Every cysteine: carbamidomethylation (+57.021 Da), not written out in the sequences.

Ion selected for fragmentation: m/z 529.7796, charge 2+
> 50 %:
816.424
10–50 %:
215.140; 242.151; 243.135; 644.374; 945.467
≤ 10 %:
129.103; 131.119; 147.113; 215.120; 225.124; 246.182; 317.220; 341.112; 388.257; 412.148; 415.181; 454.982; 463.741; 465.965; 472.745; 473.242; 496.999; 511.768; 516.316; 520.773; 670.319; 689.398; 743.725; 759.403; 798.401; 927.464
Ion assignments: 147.11 = y1 +K, 246.18 = y2 +V, 317.22 = y3 +A, 388.26 = y4 +A, 516.32 = y5 +Q, 644.37 = y7 +GA, 759.40 = y8 +D, 816.42 = y9 +G, 945.47 = y10 +Q[Deamidated], 473.24 = y10 2+, 243.14 = b2 +IQ[Deamidated], 415.18 = b4 +GD, 129.10 = y1-H2O, 927.46 = y10-H2O, 225.12 = b2-H2O, 215.14 = a2, 520.77 = prec-H2O 2+, 242.15 = internal-AAV
Possible peptides:
1. IQ[Deamidated]GDGAQAAVK (confidence 98%)
Chemical formula: C44H75N13O17
Monoisotopic mass: 1057.5404 Da
Precursor error: +4.0 ppm
Protein: Calcium/calmodulin-dependent protein kinase type IV (CAMK4, Q16566)
Position in protein: 378-388
Measured neutral mass: 1057.545 Da

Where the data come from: The sample was sourced from Homo sapiens. Digestion: trypsin. The technique used to fragment the peptides was HCD.